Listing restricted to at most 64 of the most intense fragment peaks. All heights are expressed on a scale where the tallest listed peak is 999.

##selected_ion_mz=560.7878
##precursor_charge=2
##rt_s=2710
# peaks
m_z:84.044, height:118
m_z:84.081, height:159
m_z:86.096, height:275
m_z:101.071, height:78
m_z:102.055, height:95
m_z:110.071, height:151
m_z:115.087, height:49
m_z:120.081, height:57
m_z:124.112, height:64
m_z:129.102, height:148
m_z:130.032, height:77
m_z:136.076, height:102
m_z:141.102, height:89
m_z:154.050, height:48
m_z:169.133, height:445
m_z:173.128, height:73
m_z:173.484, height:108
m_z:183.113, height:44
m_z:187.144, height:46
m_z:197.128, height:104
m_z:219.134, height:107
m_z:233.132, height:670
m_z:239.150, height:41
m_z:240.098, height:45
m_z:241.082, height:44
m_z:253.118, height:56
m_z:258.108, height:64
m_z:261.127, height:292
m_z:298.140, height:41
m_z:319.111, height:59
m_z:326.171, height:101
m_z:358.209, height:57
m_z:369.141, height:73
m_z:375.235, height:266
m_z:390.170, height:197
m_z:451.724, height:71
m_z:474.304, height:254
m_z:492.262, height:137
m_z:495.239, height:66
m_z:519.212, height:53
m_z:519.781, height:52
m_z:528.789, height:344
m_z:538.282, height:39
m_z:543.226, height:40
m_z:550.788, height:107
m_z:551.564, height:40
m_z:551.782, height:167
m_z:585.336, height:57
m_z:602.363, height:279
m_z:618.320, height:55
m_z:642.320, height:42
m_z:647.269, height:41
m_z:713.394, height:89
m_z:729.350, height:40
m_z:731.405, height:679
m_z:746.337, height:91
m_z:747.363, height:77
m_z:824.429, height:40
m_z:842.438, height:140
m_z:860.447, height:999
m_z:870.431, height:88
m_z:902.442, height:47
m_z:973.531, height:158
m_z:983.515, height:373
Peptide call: M[Oxidation]LEEQVRSL (99%)
Modifications: oxidation on M1
Theoretical neutral mass: 1119.5594 Da
Precursor mass error: +1.5 ppm
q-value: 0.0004
Protein's organism: Homo sapiens
Fragment assignments:
84.044 imm E-H2O
86.096 imm L/I
101.071 imm Q
102.055 imm E
197.128 b2-CH4SO
219.134 y2
233.132 a2
240.098 internal EQ-H2O
258.108 internal EQ
261.127 b2
326.171 b3-CH4SO
358.209 y3-NH3
375.235 y3
390.170 b3
451.724 b7^2
474.304 y4
495.239 b8^2
519.212 b4
528.789 parent-CH4SO^2
551.782 parent-H2O^2
585.336 y5-NH3
602.363 y5
647.269 b5
713.394 y6-H2O
731.405 y6
746.337 b6
842.438 y7-H2O
860.447 y7
902.442 b7
973.531 y8

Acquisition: Sample: Homo sapiens. Conditions of this sample: run type: fraction series; strain: SK-N-MC expressing HLA-A*02:01; material: cells; health: Ewing sarcoma; treatment: interferon gamma; dose: 100 IU/mL; time: 24 h; extract: HLA class I peptides (bb7.2 immunoprecipitation); fraction: 7. No enzymatic digestion preceded the measurement of these peptides. The mass spectrometer used was Orbitrap Fusion, with HCD as the fragmentation method.